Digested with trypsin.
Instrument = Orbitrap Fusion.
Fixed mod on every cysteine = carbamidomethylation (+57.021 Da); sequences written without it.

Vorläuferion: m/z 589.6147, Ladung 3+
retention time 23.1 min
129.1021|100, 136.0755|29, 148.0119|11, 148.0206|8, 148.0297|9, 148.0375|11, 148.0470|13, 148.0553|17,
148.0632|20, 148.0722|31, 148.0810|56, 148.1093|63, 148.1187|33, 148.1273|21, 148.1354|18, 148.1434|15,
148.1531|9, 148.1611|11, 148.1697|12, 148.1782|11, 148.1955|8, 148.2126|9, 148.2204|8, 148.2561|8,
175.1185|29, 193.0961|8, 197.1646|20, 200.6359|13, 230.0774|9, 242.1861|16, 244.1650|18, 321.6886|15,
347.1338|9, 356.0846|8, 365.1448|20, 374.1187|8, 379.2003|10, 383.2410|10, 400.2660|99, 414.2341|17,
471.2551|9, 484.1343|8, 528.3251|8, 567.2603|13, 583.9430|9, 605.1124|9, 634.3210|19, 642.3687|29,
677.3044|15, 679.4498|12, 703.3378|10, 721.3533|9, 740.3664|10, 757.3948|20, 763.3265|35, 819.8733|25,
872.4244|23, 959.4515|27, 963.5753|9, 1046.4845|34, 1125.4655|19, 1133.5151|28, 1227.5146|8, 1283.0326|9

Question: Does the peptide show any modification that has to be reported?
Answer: None to report.

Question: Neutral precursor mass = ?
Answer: Take the m/z, subtract 1.00728, multiply what remains by 3, and you get 1765.822 Da.

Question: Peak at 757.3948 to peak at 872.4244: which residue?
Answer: Between the peaks lies a gap of 115.0296, matching aspartate (D), for which the residue mass is 115.0269.

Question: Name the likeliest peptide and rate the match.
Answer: KIGDGYSSSDDNQPKR (prob. 99%)

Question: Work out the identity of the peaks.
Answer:
136.0755  Imm-Y
175.1185  y1
200.6359  y3 2+
230.0774  DN internal
242.1861  b2
321.6886  y5 2+
379.2003  y6 2+
383.2410  y3-NH3
400.2660  y3
414.2341  b4
471.2551  b5
528.3251  y4
567.2603  y10 2+
583.9430  precursor-NH3 3+
634.3210  b6
642.3687  y5
677.3044  y12 2+
703.3378  b7-H2O
721.3533  b7
740.3664  y6-NH3
757.3948  y6
763.3265  y14 2+
819.8733  y15 2+
872.4244  y7
959.4515  y8
1046.4845  y9
1125.4655  b11
1133.5151  y10

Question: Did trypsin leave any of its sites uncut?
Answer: 2, located after K1 and K15.

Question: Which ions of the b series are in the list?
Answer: b2, b4, b5, b6, b7 and b11.

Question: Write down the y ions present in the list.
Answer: y1, y3, y4, y5, y6, y7, y8, y9, y10, y12, y14 and y15.

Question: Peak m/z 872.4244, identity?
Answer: It is y7 at m/z 872.4244: the last 7 residues (DDNQPKR), charge 1+.